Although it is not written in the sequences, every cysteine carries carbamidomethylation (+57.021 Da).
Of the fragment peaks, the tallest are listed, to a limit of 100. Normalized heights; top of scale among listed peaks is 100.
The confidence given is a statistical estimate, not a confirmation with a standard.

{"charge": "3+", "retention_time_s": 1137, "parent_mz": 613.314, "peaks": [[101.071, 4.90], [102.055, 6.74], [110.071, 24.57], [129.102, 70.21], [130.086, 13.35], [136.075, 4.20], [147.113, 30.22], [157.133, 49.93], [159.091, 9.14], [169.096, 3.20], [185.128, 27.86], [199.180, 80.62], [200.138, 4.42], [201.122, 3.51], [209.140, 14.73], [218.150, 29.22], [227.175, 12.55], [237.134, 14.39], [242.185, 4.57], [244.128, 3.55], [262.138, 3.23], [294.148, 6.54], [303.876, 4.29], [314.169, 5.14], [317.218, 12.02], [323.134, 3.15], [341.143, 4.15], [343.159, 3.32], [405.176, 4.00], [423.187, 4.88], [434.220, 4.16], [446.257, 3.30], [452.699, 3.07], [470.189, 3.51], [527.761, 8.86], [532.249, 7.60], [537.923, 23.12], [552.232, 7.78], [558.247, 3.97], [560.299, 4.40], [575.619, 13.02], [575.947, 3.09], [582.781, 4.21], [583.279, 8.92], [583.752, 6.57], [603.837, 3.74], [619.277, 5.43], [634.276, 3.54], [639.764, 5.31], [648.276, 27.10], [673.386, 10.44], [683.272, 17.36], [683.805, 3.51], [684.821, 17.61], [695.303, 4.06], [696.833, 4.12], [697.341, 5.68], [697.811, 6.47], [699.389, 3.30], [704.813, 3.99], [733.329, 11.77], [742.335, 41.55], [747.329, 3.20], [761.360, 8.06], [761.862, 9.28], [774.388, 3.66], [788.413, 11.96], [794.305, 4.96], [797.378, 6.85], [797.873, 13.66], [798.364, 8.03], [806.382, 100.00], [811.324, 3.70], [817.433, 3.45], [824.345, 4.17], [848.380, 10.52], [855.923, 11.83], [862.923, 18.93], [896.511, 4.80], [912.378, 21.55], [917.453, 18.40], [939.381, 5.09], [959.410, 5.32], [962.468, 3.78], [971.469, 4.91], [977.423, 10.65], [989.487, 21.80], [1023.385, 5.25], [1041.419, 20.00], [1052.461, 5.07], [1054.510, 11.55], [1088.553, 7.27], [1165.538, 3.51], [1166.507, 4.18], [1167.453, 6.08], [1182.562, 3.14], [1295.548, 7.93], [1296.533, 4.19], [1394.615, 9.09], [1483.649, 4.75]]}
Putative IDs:
1) IIKDGEQHEDLNEVAK	99%
Calculated mass: 1836.9218 Da
Bonds covered: 14 of 15
From protein: Apoptosis-inducing factor 1, mitochondrial (AIFM1, O95831)
Location: 591-606
Taxon: Homo sapiens
Residues the ladder does not order: G5-E6
Marked peaks: y1 147.11; y2 218.15; y3 317.22; y4 446.26; y5 560.30; y6 673.39; y7 788.41; y8 917.45; y9 1054.51; y9^2+ 527.76; y10 1182.56; y12^2+ 684.82; y13 1483.65; y13^2+ 742.34; y14^2+ 806.38; y14^3+ 537.92; y15^2+ 862.92; y15^3+ 575.62; b2 227.18; b10 1165.54; b10^2+ 583.28; b12^2+ 696.83; b13^2+ 761.36; y1-H2O 129.10; y1-NH3 130.09; y2-H2O 200.14; y2-NH3 201.12; y10-H2O^2+ 582.78; y13-H2O^2+ 733.33; y14-H2O^2+ 797.38; y14-NH3^2+ 797.87; a2 199.18; internal IK 242.19; internal KD 244.13; internal DLN 343.16; immonium Q 101.07; immonium E 102.06; immonium H 110.07; b13^2+ 13C 761.86

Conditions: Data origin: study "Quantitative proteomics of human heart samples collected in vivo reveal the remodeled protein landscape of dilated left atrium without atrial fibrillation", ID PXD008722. Sample species: Homo sapiens. Conditions of this sample: material: right atrium biopsy; clinical group: mitral valve regurgitation; fraction: 11. The proteins underwent trypsin digestion. The spectra come from Q Exactive, and fragmentation was by HCD.